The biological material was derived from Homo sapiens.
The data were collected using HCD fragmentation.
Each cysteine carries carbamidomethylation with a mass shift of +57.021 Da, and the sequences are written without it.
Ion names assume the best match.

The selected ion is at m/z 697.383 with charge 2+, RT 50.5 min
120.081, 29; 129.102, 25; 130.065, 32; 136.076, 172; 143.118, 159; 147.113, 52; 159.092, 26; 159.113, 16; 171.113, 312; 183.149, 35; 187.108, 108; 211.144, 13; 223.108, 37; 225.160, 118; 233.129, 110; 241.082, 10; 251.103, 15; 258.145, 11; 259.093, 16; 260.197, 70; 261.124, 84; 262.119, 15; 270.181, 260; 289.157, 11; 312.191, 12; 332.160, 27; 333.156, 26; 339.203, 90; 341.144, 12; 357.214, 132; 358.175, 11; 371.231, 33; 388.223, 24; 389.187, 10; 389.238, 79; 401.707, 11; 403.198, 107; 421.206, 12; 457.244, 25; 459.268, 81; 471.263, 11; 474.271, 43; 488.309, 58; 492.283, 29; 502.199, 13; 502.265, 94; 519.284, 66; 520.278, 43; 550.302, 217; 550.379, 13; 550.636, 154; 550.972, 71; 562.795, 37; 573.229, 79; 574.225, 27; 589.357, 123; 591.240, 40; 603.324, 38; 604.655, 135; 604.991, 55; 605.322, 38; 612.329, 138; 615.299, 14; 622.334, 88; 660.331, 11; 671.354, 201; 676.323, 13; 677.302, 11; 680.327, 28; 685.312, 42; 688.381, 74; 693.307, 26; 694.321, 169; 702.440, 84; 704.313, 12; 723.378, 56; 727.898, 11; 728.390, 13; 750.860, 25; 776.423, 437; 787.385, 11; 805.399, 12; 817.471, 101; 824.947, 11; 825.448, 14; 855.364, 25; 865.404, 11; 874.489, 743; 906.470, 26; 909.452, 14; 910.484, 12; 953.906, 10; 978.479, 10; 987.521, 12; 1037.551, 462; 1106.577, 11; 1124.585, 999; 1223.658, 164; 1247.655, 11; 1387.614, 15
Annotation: 147.11 -> y1 +K, 260.20 -> y2 +L, 389.24 -> y3 +E, 488.31 -> y4 +V, 589.36 -> y5 +T, 702.44 -> y6 +I, 817.47 -> y7 +D, 874.49 -> y8 +G, 1037.55 -> y9 +Y, 519.28 -> y9^2+, 1124.59 -> y10 +S, 562.80 -> y10^2+, 1223.66 -> y11 +V, 612.33 -> y11^2+, 171.11 -> b2 +GL, 270.18 -> b3 +V, 357.21 -> b4 +S, 520.28 -> b5 +Y, 1247.66 -> b12, 129.10 -> y1-18, 371.23 -> y3-18, 1106.58 -> y10-18, 603.32 -> y11-18^2+, 339.20 -> b4-18, 502.27 -> b5-18, 987.52 -> b10-18, 143.12 -> a2, 492.28 -> a5, 688.38 -> p-18^2+, 159.11 -> int. VS-28, 187.11 -> int. VS, 223.11 -> int. SY-28, 251.10 -> int. SY, 136.08 -> immonium Y
Plausible peptides: {"GLVSYGDITVELK": "99%"}
Modified residues: none; Bond coverage: 11 of 12; Organism: Homo sapiens; Order taken from the database: G1-L2